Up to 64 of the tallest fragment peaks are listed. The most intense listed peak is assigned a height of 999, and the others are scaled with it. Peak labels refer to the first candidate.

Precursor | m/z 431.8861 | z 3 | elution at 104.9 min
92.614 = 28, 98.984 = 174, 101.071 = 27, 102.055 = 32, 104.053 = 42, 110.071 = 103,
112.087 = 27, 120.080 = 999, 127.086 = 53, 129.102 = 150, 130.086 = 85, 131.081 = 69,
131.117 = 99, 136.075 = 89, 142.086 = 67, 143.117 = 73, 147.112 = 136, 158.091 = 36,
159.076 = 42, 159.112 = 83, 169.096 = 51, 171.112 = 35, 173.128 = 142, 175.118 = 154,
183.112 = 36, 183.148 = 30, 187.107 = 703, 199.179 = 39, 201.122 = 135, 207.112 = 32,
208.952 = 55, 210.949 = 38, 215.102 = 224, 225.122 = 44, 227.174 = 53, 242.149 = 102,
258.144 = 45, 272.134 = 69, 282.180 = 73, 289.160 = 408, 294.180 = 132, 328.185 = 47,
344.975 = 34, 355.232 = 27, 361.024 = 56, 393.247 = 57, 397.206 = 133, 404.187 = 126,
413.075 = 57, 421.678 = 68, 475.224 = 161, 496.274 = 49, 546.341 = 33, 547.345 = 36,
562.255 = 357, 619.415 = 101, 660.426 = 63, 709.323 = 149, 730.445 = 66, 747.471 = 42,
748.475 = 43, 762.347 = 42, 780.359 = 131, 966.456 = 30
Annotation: 112.087 -> Imm-R-NH3; 120.080 -> Imm-F; 131.081 -> SA-CO internal; 143.117 -> VA-CO internal; 158.091 -> y1-NH3; 159.076 -> SA internal; 171.112 -> VA internal; 173.128 -> LS-CO internal; 175.118 -> y1; 183.112 -> LS-H2O internal; 187.107 -> a2; 201.122 -> LS internal; 215.102 -> b2; 258.144 -> SVA internal; 272.134 -> y2-NH3; 289.160 -> y2; 328.185 -> b3; 397.206 -> b4-H2O; 404.187 -> y3; 475.224 -> y4; 496.274 -> b5-H2O; 562.255 -> y5; 709.323 -> y6; 762.347 -> y7-H2O; 780.359 -> y7; 966.456 -> y9
Peptide matches:
1) DVLSVAFSADNR: very high, 99%
Elemental formula: C55H88N16O20 | Calculated mass: 1292.6361 Da | Precursor error: +0.3 ppm | Explained intensity: 64% | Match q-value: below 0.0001 | Observed mass: 1292.636 Da

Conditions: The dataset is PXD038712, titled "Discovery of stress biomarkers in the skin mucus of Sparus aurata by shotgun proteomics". Organism(s): Sparus aurata. Sample conditions: material: skin mucus; treatment: hypoxia. Cleavage enzyme: trypsin. The data come from Q Exactive.